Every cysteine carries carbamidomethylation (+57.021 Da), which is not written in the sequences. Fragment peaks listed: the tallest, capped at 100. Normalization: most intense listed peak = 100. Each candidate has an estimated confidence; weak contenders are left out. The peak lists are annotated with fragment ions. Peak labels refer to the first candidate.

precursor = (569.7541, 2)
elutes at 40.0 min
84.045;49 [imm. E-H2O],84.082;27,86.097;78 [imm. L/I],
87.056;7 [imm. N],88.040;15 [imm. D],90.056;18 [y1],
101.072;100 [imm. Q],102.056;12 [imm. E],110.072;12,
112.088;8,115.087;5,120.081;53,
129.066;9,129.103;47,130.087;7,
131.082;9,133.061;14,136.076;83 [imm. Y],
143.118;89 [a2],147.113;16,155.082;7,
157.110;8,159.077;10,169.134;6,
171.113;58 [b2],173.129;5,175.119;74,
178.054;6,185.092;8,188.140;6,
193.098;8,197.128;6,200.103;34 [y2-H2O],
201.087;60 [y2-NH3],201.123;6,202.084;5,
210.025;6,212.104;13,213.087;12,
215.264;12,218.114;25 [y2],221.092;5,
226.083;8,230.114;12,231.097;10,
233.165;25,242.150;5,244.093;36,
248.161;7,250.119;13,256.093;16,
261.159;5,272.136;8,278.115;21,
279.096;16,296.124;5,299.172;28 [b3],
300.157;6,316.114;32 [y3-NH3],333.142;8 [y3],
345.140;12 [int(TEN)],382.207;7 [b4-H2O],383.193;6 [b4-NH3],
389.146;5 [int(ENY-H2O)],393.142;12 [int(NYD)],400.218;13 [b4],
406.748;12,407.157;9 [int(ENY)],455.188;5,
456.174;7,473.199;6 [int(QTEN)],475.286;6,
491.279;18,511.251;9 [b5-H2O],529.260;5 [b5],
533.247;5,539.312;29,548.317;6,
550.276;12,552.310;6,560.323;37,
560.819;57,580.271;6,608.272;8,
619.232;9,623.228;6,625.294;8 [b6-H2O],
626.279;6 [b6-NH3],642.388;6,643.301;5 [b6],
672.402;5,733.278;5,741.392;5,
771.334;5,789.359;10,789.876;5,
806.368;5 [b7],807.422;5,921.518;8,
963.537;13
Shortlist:
#1 GLQTENYDQA, probability 99%
Mods: none; Monoisotopic mass: 1137.4938 Da; Precursor error: -0.2 ppm; Protein match: 60S ribosomal protein L31 (Esi_0141_0063, D8LF70); Species: Ectocarpus siliculosus; Order not shown by the fragments: G1-L2

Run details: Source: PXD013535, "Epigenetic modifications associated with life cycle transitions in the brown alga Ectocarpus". The sample derives from Ectocarpus siliculosus. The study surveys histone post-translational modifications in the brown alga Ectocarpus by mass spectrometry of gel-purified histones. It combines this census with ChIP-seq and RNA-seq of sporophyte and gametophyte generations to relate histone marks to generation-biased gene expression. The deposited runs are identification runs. Sample details: strain: Ec32; material: histones from isolated nuclei; extract: acid-extracted histones, SDS-PAGE gel band, protease digest. Peptides were generated by digestion with trypsin. Fragmentation: HCD; instrument: Q Exactive HF-X.